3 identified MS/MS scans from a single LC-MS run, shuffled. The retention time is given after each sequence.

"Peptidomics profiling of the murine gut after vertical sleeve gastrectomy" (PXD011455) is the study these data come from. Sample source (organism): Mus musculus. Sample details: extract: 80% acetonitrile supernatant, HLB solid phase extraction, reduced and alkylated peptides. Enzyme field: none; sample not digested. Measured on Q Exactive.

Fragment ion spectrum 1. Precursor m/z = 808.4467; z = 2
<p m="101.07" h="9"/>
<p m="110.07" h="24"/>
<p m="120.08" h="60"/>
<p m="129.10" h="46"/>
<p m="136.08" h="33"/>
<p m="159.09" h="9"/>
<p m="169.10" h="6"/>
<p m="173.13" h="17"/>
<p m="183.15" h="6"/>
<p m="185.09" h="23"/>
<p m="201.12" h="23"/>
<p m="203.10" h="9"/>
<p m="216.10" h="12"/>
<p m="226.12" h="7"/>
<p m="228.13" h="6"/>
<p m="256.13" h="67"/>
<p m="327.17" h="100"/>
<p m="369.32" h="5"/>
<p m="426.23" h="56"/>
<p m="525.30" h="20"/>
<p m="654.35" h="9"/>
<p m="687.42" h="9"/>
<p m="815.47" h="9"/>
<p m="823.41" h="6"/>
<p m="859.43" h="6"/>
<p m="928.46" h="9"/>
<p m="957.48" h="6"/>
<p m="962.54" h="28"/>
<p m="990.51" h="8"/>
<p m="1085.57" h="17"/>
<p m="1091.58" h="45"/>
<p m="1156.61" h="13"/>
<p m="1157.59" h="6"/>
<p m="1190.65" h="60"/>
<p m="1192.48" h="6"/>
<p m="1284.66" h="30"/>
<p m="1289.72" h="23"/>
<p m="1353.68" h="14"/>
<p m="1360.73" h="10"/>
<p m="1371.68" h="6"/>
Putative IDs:
1. [+42.0106]-AAAAVVEFQRAQSLL, 99%
Marked peaks:
120.08 Imm-F
173.13 int SL-CO
185.09 b2
201.12 int SL
216.10 int QS
228.13 a3
256.13 b3
327.17 b4
426.23 b5
525.30 b6
654.35 b7
687.42 y6
815.47 y7
962.54 y8
1085.57 b10
1091.58 y9
1156.61 b11
1190.65 y10
1284.66 b12
1289.72 y11
1353.68 b13-H2O
1371.68 b13
RT (min): 77.1

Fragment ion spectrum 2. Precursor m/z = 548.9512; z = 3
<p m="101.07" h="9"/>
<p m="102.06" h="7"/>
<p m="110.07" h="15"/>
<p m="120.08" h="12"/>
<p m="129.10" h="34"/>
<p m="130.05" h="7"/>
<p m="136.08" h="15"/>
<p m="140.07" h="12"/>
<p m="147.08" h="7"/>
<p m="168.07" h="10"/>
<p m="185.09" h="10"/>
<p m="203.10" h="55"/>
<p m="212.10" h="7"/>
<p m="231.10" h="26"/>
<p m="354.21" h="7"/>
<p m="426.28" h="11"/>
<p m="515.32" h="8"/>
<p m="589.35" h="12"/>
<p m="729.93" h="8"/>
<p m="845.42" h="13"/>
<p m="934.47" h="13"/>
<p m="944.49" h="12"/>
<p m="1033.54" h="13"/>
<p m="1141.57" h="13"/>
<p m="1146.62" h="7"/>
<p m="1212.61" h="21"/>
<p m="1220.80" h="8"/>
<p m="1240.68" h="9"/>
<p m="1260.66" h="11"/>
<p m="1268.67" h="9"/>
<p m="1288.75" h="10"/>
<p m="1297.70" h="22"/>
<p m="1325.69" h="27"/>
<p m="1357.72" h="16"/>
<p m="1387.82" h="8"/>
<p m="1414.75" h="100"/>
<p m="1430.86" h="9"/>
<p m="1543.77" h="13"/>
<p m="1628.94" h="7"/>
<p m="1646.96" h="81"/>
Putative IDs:
1. TEGPNLVTRC[+57.0215]KDALA, 99%
Marked peaks:
102.06 Imm-E
203.10 a2
231.10 b2
934.47 y8
1033.54 y9
1146.62 y10
1260.66 y11
1357.72 y12
1414.75 y13
1543.77 y14
RT (min): 36.9

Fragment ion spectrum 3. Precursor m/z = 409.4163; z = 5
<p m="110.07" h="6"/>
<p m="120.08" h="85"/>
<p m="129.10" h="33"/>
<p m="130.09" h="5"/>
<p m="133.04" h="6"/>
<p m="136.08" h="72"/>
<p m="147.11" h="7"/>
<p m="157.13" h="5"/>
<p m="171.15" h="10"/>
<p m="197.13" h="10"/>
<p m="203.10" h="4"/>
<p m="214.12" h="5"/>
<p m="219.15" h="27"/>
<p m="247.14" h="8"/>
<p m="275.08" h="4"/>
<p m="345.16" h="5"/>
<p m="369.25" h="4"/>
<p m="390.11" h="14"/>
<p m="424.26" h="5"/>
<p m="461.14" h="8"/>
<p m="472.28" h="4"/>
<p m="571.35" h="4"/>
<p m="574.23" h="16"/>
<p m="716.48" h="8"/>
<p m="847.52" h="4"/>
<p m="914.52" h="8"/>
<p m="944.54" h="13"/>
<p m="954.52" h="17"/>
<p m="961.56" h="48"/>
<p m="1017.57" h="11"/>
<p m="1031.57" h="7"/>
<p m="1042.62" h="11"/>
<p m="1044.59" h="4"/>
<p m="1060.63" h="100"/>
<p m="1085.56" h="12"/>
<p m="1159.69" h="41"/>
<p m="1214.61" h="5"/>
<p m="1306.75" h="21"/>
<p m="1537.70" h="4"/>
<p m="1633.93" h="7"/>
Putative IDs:
1. IAC[+57.0215]NDYFVVNMKQKGKK, 99%
Marked peaks:
120.08 Imm-F
129.10 y1-H2O
130.09 y1-NH3
133.04 Imm-C(cam)
136.08 Imm-Y
147.11 y1
157.13 a2
214.12 int VN
219.15 int FV-CO
247.14 int FV
275.08 int C[+57.0215]N
345.16 b3
390.11 int C[+57.0215]ND
424.26 y7(2+)
461.14 int AC[+57.0215]ND
571.35 y5-NH3
574.23 b5
716.48 y6
944.54 y8-NH3
961.56 y8
1060.63 y9
1159.69 y10
RT (min): 33.1